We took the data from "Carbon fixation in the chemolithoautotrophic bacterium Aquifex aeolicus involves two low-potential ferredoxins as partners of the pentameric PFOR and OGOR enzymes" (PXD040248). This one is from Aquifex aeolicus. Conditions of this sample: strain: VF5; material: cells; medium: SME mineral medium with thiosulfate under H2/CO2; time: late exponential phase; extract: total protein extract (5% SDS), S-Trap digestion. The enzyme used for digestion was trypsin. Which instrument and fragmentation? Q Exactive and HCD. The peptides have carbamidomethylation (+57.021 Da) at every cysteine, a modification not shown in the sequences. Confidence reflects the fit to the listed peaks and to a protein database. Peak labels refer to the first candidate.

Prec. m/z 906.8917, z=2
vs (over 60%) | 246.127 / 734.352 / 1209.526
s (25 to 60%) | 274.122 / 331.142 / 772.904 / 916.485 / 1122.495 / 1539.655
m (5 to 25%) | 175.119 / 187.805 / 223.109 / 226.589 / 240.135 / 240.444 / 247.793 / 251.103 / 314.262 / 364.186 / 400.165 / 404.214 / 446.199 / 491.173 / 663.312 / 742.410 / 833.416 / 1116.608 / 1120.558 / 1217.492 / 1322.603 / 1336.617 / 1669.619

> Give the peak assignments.
y3 at 404.214, y5 at 663.312, y6 at 734.352, y7 at 833.416, y9 at 1122.495, y10 at 1209.526, y11 at 1322.603, y13 at 1539.655, b2 at 274.122, b3 at 331.142, b4 at 491.173, a2 at 246.127

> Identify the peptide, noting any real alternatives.
CIGCLSCEVACVQEK [very high]

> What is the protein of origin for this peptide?
Dimethylsulfoxide reductase chain B (dmsB2, O66481), residues 13 to 27.

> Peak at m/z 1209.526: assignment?
m/z 1209.526 is y10: the last 10 residues (SCEVACVQEK), charge 1+.